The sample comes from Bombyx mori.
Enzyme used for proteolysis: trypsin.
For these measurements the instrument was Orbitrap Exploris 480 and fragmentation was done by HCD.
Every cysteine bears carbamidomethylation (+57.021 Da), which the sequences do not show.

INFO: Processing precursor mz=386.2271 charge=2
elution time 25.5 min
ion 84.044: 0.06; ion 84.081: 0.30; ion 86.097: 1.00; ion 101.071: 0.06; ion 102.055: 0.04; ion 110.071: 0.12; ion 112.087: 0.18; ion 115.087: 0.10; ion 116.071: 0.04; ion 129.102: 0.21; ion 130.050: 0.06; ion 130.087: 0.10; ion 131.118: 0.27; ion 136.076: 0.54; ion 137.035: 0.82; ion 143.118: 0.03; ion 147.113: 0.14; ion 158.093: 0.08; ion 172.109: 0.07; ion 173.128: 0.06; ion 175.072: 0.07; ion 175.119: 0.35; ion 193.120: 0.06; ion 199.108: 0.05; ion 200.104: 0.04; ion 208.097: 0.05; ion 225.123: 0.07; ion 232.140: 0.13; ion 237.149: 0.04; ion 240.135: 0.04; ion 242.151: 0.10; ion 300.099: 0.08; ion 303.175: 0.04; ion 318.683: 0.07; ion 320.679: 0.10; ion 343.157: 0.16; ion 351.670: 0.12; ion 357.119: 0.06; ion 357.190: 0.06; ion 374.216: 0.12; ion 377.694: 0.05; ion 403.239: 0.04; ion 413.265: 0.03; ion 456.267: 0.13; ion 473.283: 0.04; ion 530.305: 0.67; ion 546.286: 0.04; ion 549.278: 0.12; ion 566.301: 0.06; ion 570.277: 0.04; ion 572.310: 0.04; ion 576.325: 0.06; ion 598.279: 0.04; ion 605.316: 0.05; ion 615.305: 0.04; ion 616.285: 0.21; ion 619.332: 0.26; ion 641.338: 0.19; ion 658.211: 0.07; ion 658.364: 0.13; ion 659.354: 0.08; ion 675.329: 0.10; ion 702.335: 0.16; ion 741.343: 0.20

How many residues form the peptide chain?
A total of 7 residues.

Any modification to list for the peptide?
None to report.

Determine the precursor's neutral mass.
In daltons, 770.440, from (m/z − 1.00728) × 2.

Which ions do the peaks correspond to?
y1 +R 175.119
y2 +Q 303.175
y3 +A 374.216
y4 +V 473.283
y5 +G 530.305
y6 +Q 658.364
b2 +LQ 242.151
y1-NH3 158.093
y3-NH3 357.190
y6-NH3 641.338
b2-NH3 225.123
imm(Q-NH3) 84.044
imm(L/I) 86.097
imm(Q) 101.071
imm(R-NH3) 112.087

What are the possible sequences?
* LQGVAQR | 99%

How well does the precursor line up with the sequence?
Using the theoretical m/z of 386.2272, one obtains an error of -0.3 ppm.

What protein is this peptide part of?
Coatomer subunit alpha (100379186, A0A8R2M7A2), residues 1039 to 1045; number of other genes with the same peptide: 1.

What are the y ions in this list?
y1, y2, y3, y4, y5 and y6.

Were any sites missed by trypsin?
No missed cleavages.